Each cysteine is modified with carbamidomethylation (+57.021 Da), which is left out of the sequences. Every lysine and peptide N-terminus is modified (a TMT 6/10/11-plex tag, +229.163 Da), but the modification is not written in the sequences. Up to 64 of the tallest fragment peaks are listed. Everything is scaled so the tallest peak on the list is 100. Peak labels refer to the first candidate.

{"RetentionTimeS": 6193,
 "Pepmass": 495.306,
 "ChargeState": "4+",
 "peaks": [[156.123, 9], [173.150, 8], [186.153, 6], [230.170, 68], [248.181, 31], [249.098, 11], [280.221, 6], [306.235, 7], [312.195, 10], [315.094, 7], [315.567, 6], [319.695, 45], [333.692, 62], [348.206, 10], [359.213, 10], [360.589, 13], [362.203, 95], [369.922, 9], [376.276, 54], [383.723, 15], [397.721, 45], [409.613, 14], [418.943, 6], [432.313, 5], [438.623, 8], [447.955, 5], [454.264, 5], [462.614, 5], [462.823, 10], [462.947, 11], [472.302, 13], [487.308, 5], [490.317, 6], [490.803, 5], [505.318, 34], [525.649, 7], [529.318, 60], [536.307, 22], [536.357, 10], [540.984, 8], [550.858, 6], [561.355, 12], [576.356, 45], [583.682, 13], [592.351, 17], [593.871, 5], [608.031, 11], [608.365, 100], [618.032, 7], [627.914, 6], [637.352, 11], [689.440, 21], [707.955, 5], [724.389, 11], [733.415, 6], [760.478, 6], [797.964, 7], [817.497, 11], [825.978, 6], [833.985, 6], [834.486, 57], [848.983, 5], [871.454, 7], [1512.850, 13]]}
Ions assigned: 376.276 -> y1; 536.307 -> y2; 637.352 -> y3; 724.389 -> y4; 871.454 -> y5; 315.567 -> b2³⁺; 369.922 -> b3³⁺; 627.914 -> b4²⁺; 418.943 -> b4³⁺; 447.955 -> b5³⁺; 490.803 -> precursor-H2O⁴⁺; 230.170 -> whole tag
Candidate: KKYFSTCK (fairly confident)
PTMs: only the fixed ones
Monoisotopic mass: 1977.1893 Da
Cleavages seen: 6 of 7
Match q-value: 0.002
Protein match: Periostin (POSTN, Q15063)
Residues: 54-61
Likely co-fragmented peptide: ELGHGALAEK (3+), giving 505.318 -> y2; 529.318 -> b3; 576.356 -> y3; 689.440 -> y4; 760.478 -> y5; 817.497 -> y6

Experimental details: Biological source: Homo sapiens. The sample: material: lung tissue; clinical group: never-smoker lung adenocarcinoma without EGFR or ALK alteration; extract: tryptic peptides, high-pH reversed-phase fraction, global proteome; fraction: 11. The protease used was trypsin. The instrument was Q Exactive, and the fragmentation method was HCD.